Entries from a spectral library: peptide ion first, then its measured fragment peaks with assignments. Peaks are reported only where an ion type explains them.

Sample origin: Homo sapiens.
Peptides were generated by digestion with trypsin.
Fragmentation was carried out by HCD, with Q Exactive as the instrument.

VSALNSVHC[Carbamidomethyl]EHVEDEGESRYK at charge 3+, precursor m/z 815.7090
```text
169.097, 0.271 "b2-H2O"
187.108, 0.145 "b2"
240.134, 0.651 "b3-H2O"
258.145, 0.305 "b3"
343.234, 0.154 "a4"
371.230, 0.080 "b4"
386.202, 0.072 "int(SALN)"
427.140, 0.072 "int(HC[Carbamidomethyl]E)"
485.270, 0.069 "b5"
553.309, 0.281 "y4"
606.280, 0.077 "y10++"
617.787, 0.333 "b11++"
667.323, 0.125 "b12++"
674.812, 0.112 "y11++"
729.996, 0.246 "y18+++"
731.842, 0.131 "b13++"
739.374, 0.265 "y6"
753.676, 0.463 "y19+++"
782.687, 0.482 "y20+++"
789.356, 0.126 "b14++"
809.708, 0.118 "precursor-H2O+++"
810.038, 0.415 "precursor-NH3+++"
819.348, 0.287 "y13++"
850.400, 0.064 "y7-H2O"
853.877, 0.091 "b15++"
868.418, 0.438 "y7"
878.872, 0.095 "y14-H2O++"
887.879, 0.799 "y14++"
937.412, 0.335 "y15++"
980.930, 0.566 "y16++"
983.442, 0.328 "y8"
1028.954, 0.125 "y17-H2O++"
1029.442, 0.251 "y17-NH3++"
1037.952, 1.000 "y17++"
1085.978, 0.075 "y18-NH3++"
1094.489, 0.365 "y18++"
1097.511, 0.096 "b10"
1112.489, 0.627 "y9"
1130.013, 0.277 "y19++"
1173.528, 0.218 "y20++"
1211.557, 0.245 "y10"
1234.561, 0.070 "b11"
1348.613, 0.125 "y11"
1477.644, 0.070 "y12"
1478.653, 0.071 "y12 isotope"
1637.682, 0.092 "y13"
1774.738, 0.063 "y14"
```
Estimated confidence: near certain, 99%

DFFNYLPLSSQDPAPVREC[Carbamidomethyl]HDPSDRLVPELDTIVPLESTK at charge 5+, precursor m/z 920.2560
```text
335.192, 0.152 "y3"
337.690, 0.101 "y6++"
340.187, 0.085 "int(PEL)"
391.198, 0.202 "int(NYL)"
410.170, 0.146 "b3"
425.182, 0.326 "int(FNY)"
464.235, 0.079 "y4"
524.214, 0.154 "b4"
538.265, 0.065 "int(FNYL)"
628.294, 0.494 "int(PLSSQD)"
670.253, 0.101 "b5-NH3"
674.373, 1.000 "y6"
687.278, 0.389 "b5"
773.443, 0.366 "y7"
783.335, 0.124 "b6-NH3"
800.363, 0.127 "b6"
886.525, 0.082 "y8"
905.530, 0.075 "y16++"
965.472, 0.087 "b17-H2O++"
987.572, 0.138 "y9"
1001.525, 0.076 "y26+++"
1055.080, 0.622 "y19++"
1057.546, 0.658 "y28+++"
1095.888, 0.103 "y29+++"
1102.604, 0.073 "y10"
1167.585, 0.090 "y31+++"
1196.597, 0.251 "y32+++"
1234.293, 0.061 "y33+++"
1266.645, 0.357 "y34+++"
1441.789, 0.065 "y13"
```
Estimated confidence: near certain, 99%

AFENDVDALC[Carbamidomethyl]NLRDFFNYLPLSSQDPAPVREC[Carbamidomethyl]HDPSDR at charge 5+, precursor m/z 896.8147
```text
341.109, 0.043 "int(END-H2O)"
348.155, 0.038 "b3"
359.120, 0.044 "int(END)"
474.231, 0.910 "y4"
512.573, 0.039 "y13+++"
560.199, 0.044 "b5-NH3"
577.224, 0.064 "b5"
628.295, 0.201 "int(PLSSQD)"
659.273, 0.045 "b6-NH3"
676.295, 0.047 "b6"
684.312, 0.087 "y11++"
721.669, 0.309 "y19+++"
759.358, 0.049 "y20+++"
759.849, 0.042 "b13++"
768.356, 0.959 "y13++"
791.323, 0.034 "b7"
817.365, 0.037 "b14++"
825.869, 0.088 "y14++"
862.354, 0.027 "b8"
881.391, 0.035 "y15-NH3++"
889.898, 0.050 "y15++"
890.904, 0.057 "b15++"
933.416, 0.119 "y16++"
964.439, 0.032 "b16++"
968.424, 0.029 "y17-NH3++"
976.931, 0.245 "y17++"
1012.950, 0.038 "b17-NH3++"
1021.461, 0.093 "b17++"
1033.474, 0.083 "y18++"
1072.996, 0.055 "y19-H2O++"
1073.494, 0.087 "y19-NH3++"
1082.002, 1.000 "y19++"
1094.482, 0.045 "b18-NH3++"
1102.992, 0.098 "b18++"
1138.543, 0.050 "y20++"
1535.702, 0.037 "y13"
```
Estimated confidence: near certain, 99%